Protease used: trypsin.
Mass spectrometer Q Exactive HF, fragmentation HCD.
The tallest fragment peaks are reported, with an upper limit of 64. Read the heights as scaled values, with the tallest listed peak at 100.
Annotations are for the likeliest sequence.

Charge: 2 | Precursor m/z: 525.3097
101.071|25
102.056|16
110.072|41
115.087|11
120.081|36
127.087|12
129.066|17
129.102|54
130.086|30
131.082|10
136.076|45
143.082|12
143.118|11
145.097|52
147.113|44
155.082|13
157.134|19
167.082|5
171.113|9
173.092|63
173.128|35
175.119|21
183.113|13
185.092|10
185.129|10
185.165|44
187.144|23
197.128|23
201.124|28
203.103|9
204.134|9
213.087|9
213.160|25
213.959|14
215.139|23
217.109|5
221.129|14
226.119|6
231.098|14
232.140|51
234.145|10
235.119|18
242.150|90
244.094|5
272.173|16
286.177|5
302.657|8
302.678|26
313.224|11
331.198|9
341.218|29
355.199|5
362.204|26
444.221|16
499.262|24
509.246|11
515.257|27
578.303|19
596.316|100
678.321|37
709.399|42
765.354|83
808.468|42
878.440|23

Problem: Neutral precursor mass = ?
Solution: 1048.605 Da, the result of (m/z minus 1.00728) times 2.

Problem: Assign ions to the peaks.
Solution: [(147.113, "y1 +K"), (204.134, "y2 +G"), (362.204, "y4 +GT"), (499.262, "y5 +H"), (596.316, "y6 +P"), (709.399, "y7 +L"), (808.468, "y8 +V"), (129.066, "b2 +GA"), (242.150, "b3 +I"), (341.218, "b4 +V"), (129.102, "y1-H2O"), (130.086, "y1-NH3"), (578.303, "y6-H2O"), (101.071, "a2"), (313.224, "a4"), (110.072, "immonium H")]

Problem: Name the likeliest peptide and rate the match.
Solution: GAIVLPHGTGK (almost certain, 99%)

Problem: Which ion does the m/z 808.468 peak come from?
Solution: The peak at m/z 808.468 comes from y8, that is, the last 8 residues (VLPHGTGK), charge 1+.

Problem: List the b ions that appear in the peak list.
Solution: b2, b3 and b4.

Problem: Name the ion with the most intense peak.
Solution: m/z 596.316 is y6: the last 6 residues (PHGTGK), charge 1+.